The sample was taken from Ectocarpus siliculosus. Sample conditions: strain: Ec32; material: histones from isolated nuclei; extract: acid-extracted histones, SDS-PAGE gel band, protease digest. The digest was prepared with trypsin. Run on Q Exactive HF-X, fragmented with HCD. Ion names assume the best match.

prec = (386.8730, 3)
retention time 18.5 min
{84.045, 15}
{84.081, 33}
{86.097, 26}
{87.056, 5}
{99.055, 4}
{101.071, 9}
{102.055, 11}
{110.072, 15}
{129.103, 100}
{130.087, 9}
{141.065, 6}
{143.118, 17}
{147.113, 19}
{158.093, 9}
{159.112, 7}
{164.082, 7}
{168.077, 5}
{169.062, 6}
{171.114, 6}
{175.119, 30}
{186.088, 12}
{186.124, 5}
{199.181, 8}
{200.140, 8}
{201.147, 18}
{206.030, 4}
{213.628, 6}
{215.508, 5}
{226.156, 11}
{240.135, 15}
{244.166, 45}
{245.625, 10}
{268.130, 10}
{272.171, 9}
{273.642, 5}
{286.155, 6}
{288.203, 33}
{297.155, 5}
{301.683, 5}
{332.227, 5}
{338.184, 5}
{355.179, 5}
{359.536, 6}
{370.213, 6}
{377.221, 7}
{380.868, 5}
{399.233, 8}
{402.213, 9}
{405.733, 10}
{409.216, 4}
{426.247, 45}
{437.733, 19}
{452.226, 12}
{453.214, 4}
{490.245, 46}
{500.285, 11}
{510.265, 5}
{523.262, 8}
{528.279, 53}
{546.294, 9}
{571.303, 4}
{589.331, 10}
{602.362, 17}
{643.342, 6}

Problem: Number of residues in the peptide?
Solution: A total of 11 residues.

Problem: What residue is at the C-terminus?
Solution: It is arginine (R).

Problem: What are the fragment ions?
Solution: {"175.12": "y1", "490.25": "y4", "245.63": "y4²⁺", "402.21": "y7²⁺", "437.73": "y8²⁺", "186.09": "b2", "426.25": "y4-CH4SO", "213.63": "y4-CH4SO²⁺", "370.21": "y7-CH4SO²⁺", "405.73": "y8-CH4SO²⁺", "168.08": "b2-H2O", "169.06": "b2-NH3", "268.13": "b3-NH3", "338.18": "b4-H2O", "452.23": "b5-H2O", "453.21": "b5-NH3", "523.26": "b6-H2O", "101.07": "a1", "158.09": "a2", "380.87": "p-H2O³⁺", "84.05": "imm. Q-NH3", "84.08": "imm. K-NH3", "87.06": "imm. N"}

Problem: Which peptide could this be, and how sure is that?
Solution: QGVANAKPAM(ox)R, probability 99%

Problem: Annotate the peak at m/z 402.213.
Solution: The ion at m/z 402.213 is y7²⁺, corresponding to the last 7 residues (NAKPAMR), charge 2+.

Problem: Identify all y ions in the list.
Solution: y1, y4, y7 and y8.

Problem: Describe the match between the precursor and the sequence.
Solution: The theoretical m/z is 386.8731, which gives an error of -0.3 ppm.

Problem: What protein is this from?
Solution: Chromatin target of PRMT1 protein C-terminal domain-containing protein (Esi_0159_0036, D7FLE1), residues 40 to 50.